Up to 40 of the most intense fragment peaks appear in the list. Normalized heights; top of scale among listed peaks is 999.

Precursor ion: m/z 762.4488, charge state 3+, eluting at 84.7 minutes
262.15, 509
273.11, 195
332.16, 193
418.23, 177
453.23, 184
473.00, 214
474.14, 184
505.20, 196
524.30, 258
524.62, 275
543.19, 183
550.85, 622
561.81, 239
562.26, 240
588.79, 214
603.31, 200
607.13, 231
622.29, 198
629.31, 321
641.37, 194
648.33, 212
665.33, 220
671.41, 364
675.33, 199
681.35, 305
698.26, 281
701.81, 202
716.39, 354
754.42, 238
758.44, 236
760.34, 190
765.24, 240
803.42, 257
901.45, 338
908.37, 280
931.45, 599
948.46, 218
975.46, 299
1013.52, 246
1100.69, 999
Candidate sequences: {"AIM[+15.9949]LLLNGETIPQLFITIIR": "60%"}
Peak labels:
262.15, 509 unassigned
273.11, 195 unassigned
332.16, 193 b3
418.23, 177 unassigned
453.23, 184 unassigned
473.00, 214 unassigned
474.14, 184 unassigned
505.20, 196 unassigned
524.30, 258 unassigned
524.62, 275 unassigned
543.19, 183 unassigned
550.85, 622 y9 2+
561.81, 239 unassigned
562.26, 240 unassigned
588.79, 214 unassigned
603.31, 200 unassigned
607.13, 231 unassigned
622.29, 198 unassigned
629.31, 321 unassigned
641.37, 194 unassigned
648.33, 212 unassigned
665.33, 220 unassigned
671.41, 364 b6
675.33, 199 unassigned
681.35, 305 unassigned
698.26, 281 unassigned
701.81, 202 unassigned
716.39, 354 unassigned
754.42, 238 unassigned
758.44, 236 unassigned
760.34, 190 unassigned
765.24, 240 unassigned
803.42, 257 unassigned
901.45, 338 unassigned
908.37, 280 unassigned
931.45, 599 unassigned
948.46, 218 unassigned
975.46, 299 unassigned
1013.52, 246 unassigned
1100.69, 999 y9

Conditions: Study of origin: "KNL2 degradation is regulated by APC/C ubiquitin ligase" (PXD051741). This sample is of Arabidopsis thaliana origin. Recorded for this sample: extract: IgG bead affinity purification, in-gel tryptic digest. For digestion, trypsin was used. Tandem mass spectra were obtained on maXis.